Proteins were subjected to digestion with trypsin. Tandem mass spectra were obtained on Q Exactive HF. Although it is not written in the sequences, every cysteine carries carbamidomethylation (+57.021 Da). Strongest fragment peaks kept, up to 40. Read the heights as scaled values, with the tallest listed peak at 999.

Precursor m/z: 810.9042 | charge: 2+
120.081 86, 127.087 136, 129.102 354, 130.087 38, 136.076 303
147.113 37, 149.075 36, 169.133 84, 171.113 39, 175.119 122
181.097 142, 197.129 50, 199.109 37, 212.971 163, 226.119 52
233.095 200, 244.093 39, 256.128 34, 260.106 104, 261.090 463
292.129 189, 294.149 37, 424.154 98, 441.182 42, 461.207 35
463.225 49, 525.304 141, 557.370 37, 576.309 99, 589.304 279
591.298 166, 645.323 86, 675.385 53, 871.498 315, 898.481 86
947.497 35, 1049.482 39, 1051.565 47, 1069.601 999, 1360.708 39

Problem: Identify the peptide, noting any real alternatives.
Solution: MEYQPTPVVLSNSR
ID confidence: very strong, 99%

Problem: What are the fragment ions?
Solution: 175.119 [y1], 463.225 [y4], 576.309 [y5], 675.385 [y6], 871.498 [y8], 1069.601 [y10], 1360.708 [y12], 261.090 [b2], 424.154 [b3], 233.095 [a2], 169.133 [int. PV-CO], 171.113 [int. PT-CO], 181.097 [int. PT-H2O], 197.129 [int. PV], 199.109 [int. PT], 226.119 [int. QP], 292.129 [int. YQ], 136.076 [immonium Y]

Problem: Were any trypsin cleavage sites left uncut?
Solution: Missed sites: 0.

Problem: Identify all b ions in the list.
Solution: b2 and b3.